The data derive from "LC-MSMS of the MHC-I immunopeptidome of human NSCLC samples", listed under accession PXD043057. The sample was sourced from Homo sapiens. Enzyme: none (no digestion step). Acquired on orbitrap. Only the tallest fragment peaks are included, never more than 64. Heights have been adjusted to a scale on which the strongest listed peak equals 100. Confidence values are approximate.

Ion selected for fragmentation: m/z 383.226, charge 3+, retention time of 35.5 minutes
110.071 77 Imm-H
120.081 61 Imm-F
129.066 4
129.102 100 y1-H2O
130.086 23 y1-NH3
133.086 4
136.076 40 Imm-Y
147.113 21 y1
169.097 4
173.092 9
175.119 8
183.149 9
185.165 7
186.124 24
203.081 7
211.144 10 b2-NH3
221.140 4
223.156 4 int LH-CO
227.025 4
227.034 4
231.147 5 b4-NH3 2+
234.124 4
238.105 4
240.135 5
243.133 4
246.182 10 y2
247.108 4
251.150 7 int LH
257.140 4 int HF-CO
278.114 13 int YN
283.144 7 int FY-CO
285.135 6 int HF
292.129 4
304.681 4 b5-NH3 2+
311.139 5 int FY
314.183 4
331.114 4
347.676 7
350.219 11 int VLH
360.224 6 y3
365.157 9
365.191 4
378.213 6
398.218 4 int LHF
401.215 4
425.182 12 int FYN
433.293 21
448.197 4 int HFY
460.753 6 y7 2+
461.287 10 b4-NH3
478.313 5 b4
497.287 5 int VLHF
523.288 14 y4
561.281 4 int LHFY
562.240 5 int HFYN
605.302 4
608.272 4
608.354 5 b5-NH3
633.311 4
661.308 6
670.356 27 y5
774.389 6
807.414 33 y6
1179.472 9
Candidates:
- KVLHFYNVK (secure)
Monoisotopic mass: 1146.6550 Da
Share of listed intensity explained: 73%
Protein: Protein transport protein Sec24C (SEC24C, P53992)
Protein's organism: Homo sapiens
Stretches of unproven order: K1-V2